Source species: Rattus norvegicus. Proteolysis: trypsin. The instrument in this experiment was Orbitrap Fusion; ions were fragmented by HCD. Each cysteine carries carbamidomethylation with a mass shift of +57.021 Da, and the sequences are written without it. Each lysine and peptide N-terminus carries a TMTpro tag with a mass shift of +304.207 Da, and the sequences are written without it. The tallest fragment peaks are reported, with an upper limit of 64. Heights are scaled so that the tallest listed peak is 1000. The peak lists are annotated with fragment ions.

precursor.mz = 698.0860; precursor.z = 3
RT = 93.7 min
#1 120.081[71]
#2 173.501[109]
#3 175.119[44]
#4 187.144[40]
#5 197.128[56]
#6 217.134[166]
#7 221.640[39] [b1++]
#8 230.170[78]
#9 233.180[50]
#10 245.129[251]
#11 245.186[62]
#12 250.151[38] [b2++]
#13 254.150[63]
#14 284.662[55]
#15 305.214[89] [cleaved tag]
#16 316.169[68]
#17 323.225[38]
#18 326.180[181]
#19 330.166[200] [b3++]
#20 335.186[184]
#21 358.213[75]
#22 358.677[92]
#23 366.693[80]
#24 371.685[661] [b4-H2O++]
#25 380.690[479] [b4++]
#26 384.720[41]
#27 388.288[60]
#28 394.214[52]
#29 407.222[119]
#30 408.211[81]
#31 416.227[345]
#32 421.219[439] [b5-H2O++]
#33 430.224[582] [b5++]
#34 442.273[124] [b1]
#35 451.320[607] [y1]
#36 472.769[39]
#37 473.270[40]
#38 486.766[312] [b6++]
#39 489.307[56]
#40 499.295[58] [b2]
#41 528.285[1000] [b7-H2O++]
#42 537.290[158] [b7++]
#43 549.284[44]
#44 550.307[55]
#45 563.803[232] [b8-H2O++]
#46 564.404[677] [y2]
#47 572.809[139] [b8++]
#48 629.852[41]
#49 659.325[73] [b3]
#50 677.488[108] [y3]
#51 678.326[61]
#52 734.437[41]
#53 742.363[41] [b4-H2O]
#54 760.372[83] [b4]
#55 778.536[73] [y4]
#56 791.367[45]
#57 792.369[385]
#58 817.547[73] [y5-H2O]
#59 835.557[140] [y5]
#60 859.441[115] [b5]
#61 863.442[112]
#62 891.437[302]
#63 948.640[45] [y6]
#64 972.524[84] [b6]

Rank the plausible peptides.
HGCTVLTALGTILK
Confidence in the match: 0.99
Not ruled out: n/a